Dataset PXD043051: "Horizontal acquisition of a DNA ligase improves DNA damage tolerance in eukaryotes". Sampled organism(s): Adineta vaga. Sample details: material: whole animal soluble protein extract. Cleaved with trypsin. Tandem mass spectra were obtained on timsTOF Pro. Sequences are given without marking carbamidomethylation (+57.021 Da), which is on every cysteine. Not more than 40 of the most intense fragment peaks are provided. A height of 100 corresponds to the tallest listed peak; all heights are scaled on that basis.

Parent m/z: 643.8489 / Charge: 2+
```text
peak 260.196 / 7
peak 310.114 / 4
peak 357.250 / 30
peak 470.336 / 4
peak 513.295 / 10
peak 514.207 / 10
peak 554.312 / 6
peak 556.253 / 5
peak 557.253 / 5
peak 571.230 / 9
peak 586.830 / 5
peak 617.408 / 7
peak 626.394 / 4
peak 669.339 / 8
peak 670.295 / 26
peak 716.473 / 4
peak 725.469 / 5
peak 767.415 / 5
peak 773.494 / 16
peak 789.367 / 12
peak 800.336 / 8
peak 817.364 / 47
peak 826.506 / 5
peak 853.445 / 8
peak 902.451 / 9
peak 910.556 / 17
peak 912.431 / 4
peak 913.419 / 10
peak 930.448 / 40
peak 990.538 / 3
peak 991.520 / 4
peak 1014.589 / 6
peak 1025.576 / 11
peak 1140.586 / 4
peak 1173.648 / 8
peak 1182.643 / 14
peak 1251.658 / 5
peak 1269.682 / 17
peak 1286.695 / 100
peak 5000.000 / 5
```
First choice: NFDHGVFIPLK
Certainty: confident, 99%
Monoisotopic mass: 1285.6819 Da
Share of listed intensity explained: 78%
Cleavages seen: 10 of 10
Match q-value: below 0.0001
Residues the ladder does not order: none
Interpreted peaks:
- 260.20: y2
- 310.11: int. DHG
- 357.25: y3
- 470.34: y4
- 513.30: y9++
- 514.21: b4
- 571.23: b5
- 586.83: y10++
- 617.41: y5
- 670.30: b6
- 716.47: y6
- 773.49: y7
- 789.37: a7
- 800.34: b7-NH3
- 817.36: b7
- 902.45: a8
- 910.56: y8
- 912.43: b8-H2O
- 913.42: b8-NH3
- 930.45: b8
- 1025.58: y9
- 1140.59: b10
- 1286.70: prec